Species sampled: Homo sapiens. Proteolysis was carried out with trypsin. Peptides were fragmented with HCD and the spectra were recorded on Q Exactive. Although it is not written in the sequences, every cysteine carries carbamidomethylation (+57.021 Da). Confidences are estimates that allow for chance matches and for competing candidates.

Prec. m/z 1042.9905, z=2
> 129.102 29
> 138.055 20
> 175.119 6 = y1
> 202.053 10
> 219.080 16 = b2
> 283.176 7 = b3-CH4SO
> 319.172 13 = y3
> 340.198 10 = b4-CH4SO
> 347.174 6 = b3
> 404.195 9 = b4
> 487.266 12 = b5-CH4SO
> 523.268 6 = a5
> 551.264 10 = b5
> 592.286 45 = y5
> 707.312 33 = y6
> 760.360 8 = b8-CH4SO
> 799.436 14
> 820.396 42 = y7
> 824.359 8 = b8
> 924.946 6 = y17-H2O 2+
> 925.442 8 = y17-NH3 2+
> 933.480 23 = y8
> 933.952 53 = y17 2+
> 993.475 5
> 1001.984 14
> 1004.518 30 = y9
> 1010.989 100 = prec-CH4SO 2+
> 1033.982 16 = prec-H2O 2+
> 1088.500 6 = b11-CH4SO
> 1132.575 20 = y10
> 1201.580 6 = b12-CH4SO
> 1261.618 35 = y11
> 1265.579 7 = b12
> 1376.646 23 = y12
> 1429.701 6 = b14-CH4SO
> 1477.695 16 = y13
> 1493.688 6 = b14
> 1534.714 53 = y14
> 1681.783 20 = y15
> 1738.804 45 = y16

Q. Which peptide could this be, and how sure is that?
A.
1. AM[Oxidation]KGFGTDEQAIIDCLGSR | very strong

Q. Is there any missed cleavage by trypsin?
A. The count is 1, after K3.

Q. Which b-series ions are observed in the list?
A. b2, b3, b4, b5, b8, b12 and b14.

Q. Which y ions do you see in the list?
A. y1, y3, y5, y6, y7, y8, y9, y10, y11, y12, y13, y14, y15, y16 and y17.